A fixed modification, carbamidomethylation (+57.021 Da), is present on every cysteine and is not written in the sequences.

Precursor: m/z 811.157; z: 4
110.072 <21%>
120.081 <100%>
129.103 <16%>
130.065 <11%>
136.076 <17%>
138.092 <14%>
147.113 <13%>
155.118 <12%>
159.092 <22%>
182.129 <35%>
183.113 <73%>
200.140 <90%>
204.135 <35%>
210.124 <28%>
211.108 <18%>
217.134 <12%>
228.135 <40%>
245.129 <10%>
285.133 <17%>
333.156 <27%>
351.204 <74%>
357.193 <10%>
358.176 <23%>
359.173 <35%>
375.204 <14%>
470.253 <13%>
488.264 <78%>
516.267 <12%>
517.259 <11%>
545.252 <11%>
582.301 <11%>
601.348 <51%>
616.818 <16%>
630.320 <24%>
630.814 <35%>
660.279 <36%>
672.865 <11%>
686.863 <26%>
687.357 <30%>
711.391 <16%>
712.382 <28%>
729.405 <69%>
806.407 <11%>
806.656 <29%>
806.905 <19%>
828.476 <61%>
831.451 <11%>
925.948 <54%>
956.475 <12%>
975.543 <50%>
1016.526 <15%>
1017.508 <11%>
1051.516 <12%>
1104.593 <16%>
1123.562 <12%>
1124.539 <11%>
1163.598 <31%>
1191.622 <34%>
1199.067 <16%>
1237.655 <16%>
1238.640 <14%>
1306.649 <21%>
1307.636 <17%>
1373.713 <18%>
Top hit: QVFGQTTIHQHIPFNWDSEFVQLHFGK with an M+1 precursor
ID confidence: very likely, 85%
Other candidates: none
Explained intensity: 77% | Bond coverage: 14 of 26 | Organism: Homo sapiens | Order not fixed by the main ion series: Q1-V2, G4-I12, P13-W16
Fragment assignments:
- 147.11: y1
- 204.14: y2
- 351.20: y3
- 488.26: y4
- 601.35: y5
- 729.41: y6
- 828.48: y7
- 975.54: y8
- 1104.59: y9
- 1191.62: y10
- 1306.65: y11
- 925.95: y15^2
- 228.14: b2
- 375.20: b3
- 129.10: y1-H2O
- 470.25: y4-H2O
- 712.38: y6-NH3
- 210.12: b2-H2O
- 211.11: b2-NH3
- 357.19: b3-H2O
- 358.18: b3-NH3
- 1123.56: b10-NH3
- 630.32: b11-H2O^2
- 630.81: b11-NH3^2
- 686.86: b12-H2O^2
- 687.36: b12-NH3^2
- 1124.54: b19-H2O^2
- 200.14: a2
- 806.41: precursor-H2O^4
- 806.66: precursor-NH3^4
- 217.13: int PF-CO
- 245.13: int PF
- 285.13: int HF
- 333.16: int FGQ
- 359.17: int PFN
- 516.27: int IHQH
- 545.25: int PFNW
- 660.28: int PFNWD
- 110.07: imm H
- 120.08: imm F
- 159.09: imm W
- 806.91: precursor-NH3^4 iso1

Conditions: Species of origin: Homo sapiens. Cleaved with trypsin. These are HCD spectra.